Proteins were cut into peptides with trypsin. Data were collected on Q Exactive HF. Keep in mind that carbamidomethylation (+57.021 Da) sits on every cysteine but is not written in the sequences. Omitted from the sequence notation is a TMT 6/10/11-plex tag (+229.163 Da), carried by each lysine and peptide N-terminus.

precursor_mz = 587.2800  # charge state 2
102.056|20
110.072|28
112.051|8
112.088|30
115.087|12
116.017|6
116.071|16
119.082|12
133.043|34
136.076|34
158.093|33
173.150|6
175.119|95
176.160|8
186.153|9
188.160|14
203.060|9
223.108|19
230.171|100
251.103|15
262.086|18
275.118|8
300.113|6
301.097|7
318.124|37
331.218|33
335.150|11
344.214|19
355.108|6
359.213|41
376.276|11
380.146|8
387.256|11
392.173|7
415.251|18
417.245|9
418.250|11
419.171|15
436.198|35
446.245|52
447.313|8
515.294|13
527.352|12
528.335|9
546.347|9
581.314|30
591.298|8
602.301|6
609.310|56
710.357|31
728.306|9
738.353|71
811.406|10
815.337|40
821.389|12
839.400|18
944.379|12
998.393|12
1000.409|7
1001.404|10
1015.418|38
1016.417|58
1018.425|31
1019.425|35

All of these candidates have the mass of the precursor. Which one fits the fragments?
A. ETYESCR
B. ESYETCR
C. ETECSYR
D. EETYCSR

ESYETCR, choice B.

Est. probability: 90%
What each peak is: 175.119 [y1+], 335.150 [y2+], 436.198 [y3+], 728.306 [y5+], 815.337 [y6+], 359.213 [b1+], 446.245 [b2+], 609.310 [b3+], 738.353 [b4+], 839.400 [b5+], 158.093 [y1-NH3+], 318.124 [y2-NH3+], 419.171 [y3-NH3+], 591.298 [b3-H2O+], 821.389 [b5-H2O+], 331.218 [a1+], 418.250 [a2+], 581.314 [a3+], 710.357 [a4+], 811.406 [a5+], 223.108 [int. SY-CO], 251.103 [int. SY], 262.086 [int. TC], 380.146 [int. SYE], 102.056 [imm E], 112.088 [imm R-NH3], 133.043 [imm C(cam)], 136.076 [imm Y], 230.171 [intact tag]